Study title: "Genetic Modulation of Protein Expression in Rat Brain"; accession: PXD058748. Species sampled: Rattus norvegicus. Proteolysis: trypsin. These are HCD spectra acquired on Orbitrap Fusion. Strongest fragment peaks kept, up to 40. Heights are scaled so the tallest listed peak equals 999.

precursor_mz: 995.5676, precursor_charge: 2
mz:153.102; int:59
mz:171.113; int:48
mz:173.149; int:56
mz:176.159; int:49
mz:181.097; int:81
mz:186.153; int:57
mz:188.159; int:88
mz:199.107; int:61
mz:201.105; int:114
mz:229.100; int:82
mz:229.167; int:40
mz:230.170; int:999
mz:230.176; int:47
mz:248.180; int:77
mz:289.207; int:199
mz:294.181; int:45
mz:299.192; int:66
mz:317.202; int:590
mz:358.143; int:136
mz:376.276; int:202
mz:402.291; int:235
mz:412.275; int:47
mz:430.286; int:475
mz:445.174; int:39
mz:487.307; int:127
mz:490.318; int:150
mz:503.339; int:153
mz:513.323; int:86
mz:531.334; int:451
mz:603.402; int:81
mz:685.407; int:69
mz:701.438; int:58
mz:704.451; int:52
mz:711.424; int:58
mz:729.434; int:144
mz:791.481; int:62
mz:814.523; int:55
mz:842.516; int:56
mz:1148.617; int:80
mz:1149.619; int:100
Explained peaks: cleaved tag at 230.170, b1 at 317.202, b2 at 430.286, b3 at 531.334, a2 at 402.291, y1 at 376.276, a1 at 289.207, a3 at 503.339, y2 at 490.318, b5 at 729.434, internal PME at 358.143, internal PM-28 at 201.105, y8 isotope at 1149.619, b3-18 at 513.323, internal PM at 229.100, y3 at 603.402, internal TP-18 at 181.097, y8 at 1148.617, y5 at 791.481, internal TP at 199.107, b5-18 at 711.424, a5 at 701.438, b6 at 842.516, a6 at 814.523, y4 at 704.451, internal TP-28 at 171.113, b2-18 at 412.275, internal PMES at 445.174
Possible identities:
- (tmt)-SLTPTLPMESTLNK(tmt) (very high)
Calculated monoisotopic mass: 1989.1222 Da; Intensity explained: 86%; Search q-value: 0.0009; Protein match: Calpastatin (Cast, P27321); Residues: 171-184; Stretches of unproven order: P4-T5, P7-E9